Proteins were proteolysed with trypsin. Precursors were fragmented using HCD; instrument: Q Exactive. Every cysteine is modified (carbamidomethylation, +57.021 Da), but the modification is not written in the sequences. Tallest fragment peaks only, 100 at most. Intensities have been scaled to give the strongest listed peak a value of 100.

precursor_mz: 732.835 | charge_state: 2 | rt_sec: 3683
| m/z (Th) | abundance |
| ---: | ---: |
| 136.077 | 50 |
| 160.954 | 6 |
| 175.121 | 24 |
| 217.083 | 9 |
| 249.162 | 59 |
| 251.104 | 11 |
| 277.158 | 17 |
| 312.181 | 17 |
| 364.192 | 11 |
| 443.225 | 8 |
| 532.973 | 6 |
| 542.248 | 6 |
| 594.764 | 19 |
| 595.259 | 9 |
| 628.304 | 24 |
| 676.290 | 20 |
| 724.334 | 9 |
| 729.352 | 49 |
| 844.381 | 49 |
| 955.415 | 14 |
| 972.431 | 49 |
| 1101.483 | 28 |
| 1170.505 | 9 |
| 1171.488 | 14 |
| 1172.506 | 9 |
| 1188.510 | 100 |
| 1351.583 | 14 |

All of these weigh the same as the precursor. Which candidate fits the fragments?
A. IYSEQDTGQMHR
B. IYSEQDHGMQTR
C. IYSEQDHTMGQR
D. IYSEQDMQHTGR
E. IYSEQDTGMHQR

Option A. Matched b and y ions per candidate: 14 for A, 12 for B, 11 for C, 11 for D and 12 for E.

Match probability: 99%
Annotated peaks: y1 (175.121), y2 (312.181), y3 (443.225), y5 (628.304), y6 (729.352), y7 (844.381), y8 (972.431), y9 (1101.483), y10 (1188.510), y10^2 (594.764), y11 (1351.583), y11^2 (676.290), b2 (277.158), b3 (364.192), y8-17 (955.415), y9-18^2 (542.248), y10-18 (1170.505), y10-17 (1171.488), a2 (249.162), p-17^2 (724.334), internal SE (217.083), internal YS (251.104), immonium Y (136.077)